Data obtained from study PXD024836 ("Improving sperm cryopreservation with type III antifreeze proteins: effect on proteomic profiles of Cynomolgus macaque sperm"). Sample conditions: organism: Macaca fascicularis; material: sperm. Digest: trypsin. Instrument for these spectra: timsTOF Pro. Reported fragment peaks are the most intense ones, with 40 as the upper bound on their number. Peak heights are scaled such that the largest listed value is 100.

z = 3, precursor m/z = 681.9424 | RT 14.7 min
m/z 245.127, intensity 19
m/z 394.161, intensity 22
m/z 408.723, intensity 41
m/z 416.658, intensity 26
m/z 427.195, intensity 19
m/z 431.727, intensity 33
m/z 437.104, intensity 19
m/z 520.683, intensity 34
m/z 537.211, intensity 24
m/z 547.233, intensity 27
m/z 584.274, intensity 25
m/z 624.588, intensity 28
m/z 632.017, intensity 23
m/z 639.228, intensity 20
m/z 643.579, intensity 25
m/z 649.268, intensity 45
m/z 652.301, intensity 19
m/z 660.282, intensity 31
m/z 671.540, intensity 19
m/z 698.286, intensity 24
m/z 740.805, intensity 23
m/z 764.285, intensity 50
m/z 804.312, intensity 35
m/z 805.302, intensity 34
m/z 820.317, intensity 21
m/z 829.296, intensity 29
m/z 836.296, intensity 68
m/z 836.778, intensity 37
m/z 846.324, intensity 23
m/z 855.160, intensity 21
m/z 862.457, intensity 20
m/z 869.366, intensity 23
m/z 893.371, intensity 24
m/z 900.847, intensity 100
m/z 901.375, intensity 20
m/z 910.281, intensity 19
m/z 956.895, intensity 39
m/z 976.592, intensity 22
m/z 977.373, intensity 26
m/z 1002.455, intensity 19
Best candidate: MLKPPNYC[Carbamidomethyl]EM[Oxidation]DGQC[Carbamidomethyl]ER
Confidence in the match: more likely than not, 70%
Annotation:
836.296,y13^2
764.285,y6
649.268,y5
956.895,y15^2
520.683,y8^2
698.286,b11^2
245.127,b2